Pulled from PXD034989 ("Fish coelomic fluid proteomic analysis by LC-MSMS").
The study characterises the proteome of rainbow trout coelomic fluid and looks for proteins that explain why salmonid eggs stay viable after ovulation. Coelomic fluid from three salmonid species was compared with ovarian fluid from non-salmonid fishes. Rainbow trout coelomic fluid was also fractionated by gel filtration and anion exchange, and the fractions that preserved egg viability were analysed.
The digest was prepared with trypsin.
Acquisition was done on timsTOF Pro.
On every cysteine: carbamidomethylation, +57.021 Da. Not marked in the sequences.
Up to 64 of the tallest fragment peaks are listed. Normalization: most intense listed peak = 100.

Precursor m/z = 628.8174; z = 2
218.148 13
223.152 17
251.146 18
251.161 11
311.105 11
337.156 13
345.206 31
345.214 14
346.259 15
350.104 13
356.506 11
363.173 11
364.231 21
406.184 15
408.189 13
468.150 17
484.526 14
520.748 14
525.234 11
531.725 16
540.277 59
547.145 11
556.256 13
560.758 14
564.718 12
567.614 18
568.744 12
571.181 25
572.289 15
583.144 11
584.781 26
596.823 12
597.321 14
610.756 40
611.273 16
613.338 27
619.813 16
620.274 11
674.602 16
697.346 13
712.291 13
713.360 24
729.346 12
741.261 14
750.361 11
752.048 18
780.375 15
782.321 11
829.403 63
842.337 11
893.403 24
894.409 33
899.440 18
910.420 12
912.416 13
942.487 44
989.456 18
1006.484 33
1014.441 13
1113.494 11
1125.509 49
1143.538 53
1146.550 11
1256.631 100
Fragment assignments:
| m/z | ion |
|---|---|
| 223.152 | a2 |
| 251.146 | b2 |
| 345.214 | y3 |
| 364.231 | b3 |
| 619.813 | precursor-H2O++ |
| 829.403 | y8-CH4SO |
| 893.403 | y8 |
| 894.409 | b8-H2O |
| 912.416 | b8 |
| 942.487 | y9-CH4SO |
| 989.456 | y9-NH3 |
| 1006.484 | y9 |
| 1125.509 | y10-H2O |
| 1143.538 | y10 |
Leading candidate: IHIEM(+15.99)NASPTK (90%)
Calculated monoisotopic mass: 1255.6231 Da
Neutral mass: 1255.620 Da